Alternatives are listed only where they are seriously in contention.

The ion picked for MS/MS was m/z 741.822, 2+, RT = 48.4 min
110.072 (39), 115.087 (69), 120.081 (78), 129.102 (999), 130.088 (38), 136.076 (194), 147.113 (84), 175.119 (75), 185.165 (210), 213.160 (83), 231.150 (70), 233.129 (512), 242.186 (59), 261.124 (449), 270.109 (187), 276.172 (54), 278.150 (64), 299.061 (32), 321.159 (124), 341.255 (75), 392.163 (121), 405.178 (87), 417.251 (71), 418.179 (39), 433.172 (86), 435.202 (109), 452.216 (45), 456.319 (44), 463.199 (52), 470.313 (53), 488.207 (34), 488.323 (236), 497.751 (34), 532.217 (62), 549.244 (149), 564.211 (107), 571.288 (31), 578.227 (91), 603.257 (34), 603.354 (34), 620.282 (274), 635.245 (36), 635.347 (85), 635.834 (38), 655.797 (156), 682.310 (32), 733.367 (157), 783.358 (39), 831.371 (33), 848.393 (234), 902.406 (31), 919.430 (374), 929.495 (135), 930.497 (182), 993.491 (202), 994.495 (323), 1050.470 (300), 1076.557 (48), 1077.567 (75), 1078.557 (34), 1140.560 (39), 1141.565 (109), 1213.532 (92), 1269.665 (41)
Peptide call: GDPYMADIANNC[Propionamide]K
Estimated probability: 0.90
Also possible: -
Formula: C61H95N17O22S2
Monoisotopic mass: 1481.6279 Da
Species: Ectocarpus siliculosus
Residues the ladder does not order: G1-D2
Peak identities:
m/z 129.102: y1-H2O
m/z 130.088: y1-NH3
m/z 136.076: Imm-Y
m/z 147.113: y1
m/z 270.109: b3
m/z 321.159: y2
m/z 392.163: internal-PYM
m/z 405.178: a4
m/z 418.179: y3-NH3
m/z 433.172: b4
m/z 435.202: y3
m/z 463.199: internal-PYMA
m/z 532.217: y4-NH3
m/z 549.244: y4
m/z 564.211: b5
m/z 578.227: internal-PYMAD
m/z 603.257: y5-NH3
m/z 620.282: y5
m/z 635.245: b6
m/z 655.797: y11^2+
m/z 733.367: y6
m/z 831.371: y7-NH3
m/z 848.393: y7
m/z 902.406: y8-NH3
m/z 919.430: y8
m/z 1050.470: y9
m/z 1213.532: y10

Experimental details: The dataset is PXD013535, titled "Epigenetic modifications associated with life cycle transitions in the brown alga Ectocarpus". Organism(s): Ectocarpus siliculosus. Experimental condition: strain: Ec32; material: histones from isolated nuclei; extract: acid-extracted histones, SDS-PAGE gel band, protease digest. Protein cleavage by trypsin. Recorded with HCD fragmentation (instrument: Q Exactive HF-X).